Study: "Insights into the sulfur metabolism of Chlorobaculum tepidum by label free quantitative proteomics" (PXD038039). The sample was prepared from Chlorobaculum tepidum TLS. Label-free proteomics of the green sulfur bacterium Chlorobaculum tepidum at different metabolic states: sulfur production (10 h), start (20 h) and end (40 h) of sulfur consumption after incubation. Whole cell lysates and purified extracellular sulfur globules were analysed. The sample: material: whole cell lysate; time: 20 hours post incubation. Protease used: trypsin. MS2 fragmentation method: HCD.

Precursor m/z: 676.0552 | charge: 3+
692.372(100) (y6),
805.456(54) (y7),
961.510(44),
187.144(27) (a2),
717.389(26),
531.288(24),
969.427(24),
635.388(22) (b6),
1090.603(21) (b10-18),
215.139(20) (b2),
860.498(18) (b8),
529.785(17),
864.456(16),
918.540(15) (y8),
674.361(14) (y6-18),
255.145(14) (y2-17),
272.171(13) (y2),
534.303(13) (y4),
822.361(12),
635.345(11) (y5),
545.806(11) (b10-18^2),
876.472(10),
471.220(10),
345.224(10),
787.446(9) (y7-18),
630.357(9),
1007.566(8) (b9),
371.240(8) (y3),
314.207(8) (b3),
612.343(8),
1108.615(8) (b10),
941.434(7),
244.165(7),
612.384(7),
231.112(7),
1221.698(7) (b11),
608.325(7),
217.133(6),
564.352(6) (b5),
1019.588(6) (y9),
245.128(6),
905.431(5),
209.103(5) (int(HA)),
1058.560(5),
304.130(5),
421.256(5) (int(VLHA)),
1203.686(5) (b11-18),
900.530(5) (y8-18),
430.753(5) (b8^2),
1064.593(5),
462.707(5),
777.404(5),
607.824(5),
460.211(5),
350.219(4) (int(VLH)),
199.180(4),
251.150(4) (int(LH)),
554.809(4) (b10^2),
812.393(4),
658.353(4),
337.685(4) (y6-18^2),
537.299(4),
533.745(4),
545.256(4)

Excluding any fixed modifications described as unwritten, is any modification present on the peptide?
No reportable modification.

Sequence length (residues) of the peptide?
Residues: 18.

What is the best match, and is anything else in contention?
1) TLVLHAPQFTLIGTYVPR (almost certain, 99%)
Likely interfering peptide: FM(ox)LHYNFPPFSVGEIGR [z=3] - y3 (345.224), y5 (531.288), b4 (545.256), y6 (630.357), y7 (717.389), b6 (822.361), y8 (864.456), y9 (961.510), b7 (969.427), y10 (1058.560)